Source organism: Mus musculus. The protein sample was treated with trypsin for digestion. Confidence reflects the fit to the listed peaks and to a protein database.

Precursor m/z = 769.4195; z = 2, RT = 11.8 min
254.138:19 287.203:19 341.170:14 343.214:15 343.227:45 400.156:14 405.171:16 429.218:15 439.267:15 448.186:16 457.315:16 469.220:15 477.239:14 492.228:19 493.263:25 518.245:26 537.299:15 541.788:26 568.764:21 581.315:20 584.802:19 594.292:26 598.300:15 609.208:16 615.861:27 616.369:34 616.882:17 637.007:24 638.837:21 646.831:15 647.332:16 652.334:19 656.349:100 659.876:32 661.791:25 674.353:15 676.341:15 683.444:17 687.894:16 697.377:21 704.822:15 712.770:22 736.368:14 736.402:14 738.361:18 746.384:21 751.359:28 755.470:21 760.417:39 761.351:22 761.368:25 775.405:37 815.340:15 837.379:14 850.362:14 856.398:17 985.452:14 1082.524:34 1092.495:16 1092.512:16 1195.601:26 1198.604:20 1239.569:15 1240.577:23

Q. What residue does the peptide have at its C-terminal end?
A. It is lysine (K).

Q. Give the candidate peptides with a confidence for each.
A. YGSPIEHAQVLPVK
Probability correct: 99%

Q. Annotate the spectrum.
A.
mz,ion
343.23,y3
405.17,b4
492.23,b9(2+)
598.30,b11(2+)
615.86,y11(2+)
646.83,b12(2+)
647.33,b12(2+) 13C
683.44,y6
687.89,y13(2+)
760.42,precursor-18(2+)
837.38,b8-18
1082.52,b10
1195.60,b11